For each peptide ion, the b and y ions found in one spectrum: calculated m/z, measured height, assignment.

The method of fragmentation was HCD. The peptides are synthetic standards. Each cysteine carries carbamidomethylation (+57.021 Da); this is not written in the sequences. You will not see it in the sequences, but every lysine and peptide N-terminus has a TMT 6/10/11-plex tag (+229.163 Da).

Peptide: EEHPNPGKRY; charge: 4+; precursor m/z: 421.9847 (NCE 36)
182.081 / 1 y1
283.843 / 2 y5^3
313.161 / 8 b3^2
338.182 / 1 y2
348.224 / 1 y3^2
354.208 / 4 y7^3
359.213 / 35 b1
376.734 / 5 y4^2
418.709 / 6 b5^2
425.261 / 80 y5^2
482.282 / 39 y6^2
488.255 / 100 b2
530.809 / 48 y7^2
599.338 / 2 y8^2
625.314 / 39 b3
674.375 / 2 b8^2
849.514 / 5 y5
963.557 / 1 y6

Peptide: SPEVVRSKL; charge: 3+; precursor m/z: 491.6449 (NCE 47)
132.102 / 5 y1
317.202 / 82 b1
366.750 / 2 y4^2
414.255 / 2 b2
416.284 / 2 y5^2
449.271 / 4 b6^2
465.819 / 9 y6^2
489.360 / 13 y2
530.340 / 3 y7^2
543.298 / 100 b3
576.392 / 32 y3
578.866 / 14 y8^2
642.366 / 32 b4
732.493 / 1 y4
741.434 / 7 b5
831.561 / 1 y5
984.568 / 3 b7
1156.725 / 2 y8

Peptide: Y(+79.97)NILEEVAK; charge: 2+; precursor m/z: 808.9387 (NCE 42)
376.276 / 93 y1
447.313 / 82 y2
473.200 / 56 b1
546.381 / 36 y3
587.243 / 100 b2
675.424 / 25 y4
700.327 / 53 b3
804.466 / 23 y5
813.411 / 31 b4
917.551 / 18 y6
942.453 / 27 b5
1030.635 / 4 y7
1071.496 / 24 b6
1144.677 / 3 y8
1170.565 / 7 b7
1241.602 / 3 b8

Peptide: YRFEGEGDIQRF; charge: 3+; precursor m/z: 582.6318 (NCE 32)
413.226 / 15 b4^2
563.330 / 38 y4
592.283 / 100 b8^2
648.825 / 15 b9^2
712.854 / 8 b10^2
735.378 / 15 y6
921.442 / 15 y8

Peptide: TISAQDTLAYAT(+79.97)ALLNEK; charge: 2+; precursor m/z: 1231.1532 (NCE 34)
331.218 / 32 b1
376.276 / 83 y1
444.302 / 45 b2
505.318 / 34 y2
531.334 / 49 b3
602.371 / 30 b4
619.361 / 51 y3
730.430 / 23 b5
732.445 / 41 y4
845.457 / 100 b6
916.567 / 55 y6
946.504 / 27 b7
1059.588 / 51 b8
1130.625 / 67 b9
1293.689 / 38 b10
1364.726 / 21 b11
1616.850 / 13 y12

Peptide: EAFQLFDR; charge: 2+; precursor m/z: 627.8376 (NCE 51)
175.119 / 92 y1
290.146 / 7 y2
359.213 / 76 b1
430.250 / 100 b2
437.214 / 5 y3
577.318 / 47 b3
705.377 / 16 b4
896.462 / 2 y7